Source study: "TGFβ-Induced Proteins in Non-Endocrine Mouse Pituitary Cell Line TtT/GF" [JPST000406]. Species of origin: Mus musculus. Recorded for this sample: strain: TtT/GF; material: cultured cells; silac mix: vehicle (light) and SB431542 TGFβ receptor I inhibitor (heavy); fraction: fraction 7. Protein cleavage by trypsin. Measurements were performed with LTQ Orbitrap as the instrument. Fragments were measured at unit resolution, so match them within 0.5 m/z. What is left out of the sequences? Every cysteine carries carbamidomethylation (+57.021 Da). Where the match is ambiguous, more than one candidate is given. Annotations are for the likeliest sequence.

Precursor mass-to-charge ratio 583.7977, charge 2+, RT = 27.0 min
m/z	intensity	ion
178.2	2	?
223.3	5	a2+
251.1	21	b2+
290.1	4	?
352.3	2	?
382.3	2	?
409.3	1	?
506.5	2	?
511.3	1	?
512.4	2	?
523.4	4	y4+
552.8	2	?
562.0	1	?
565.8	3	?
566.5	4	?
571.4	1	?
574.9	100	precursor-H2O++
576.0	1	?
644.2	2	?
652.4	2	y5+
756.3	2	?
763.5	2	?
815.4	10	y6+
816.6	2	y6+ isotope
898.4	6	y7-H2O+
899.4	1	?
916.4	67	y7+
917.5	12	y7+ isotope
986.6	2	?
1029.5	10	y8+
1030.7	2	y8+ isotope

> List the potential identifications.
HLTYENVER[Label:13C(6)]
Match probability: 99%
Other contenders: n/a

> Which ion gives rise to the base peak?
The peak at m/z 574.9 is assigned to precursor-H2O++, which represents the whole peptide after loss of water.

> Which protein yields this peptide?
Ras-related protein Rab-11B (Rab11b, P46638), residues 96 to 104; number of other genes with the same peptide: 1.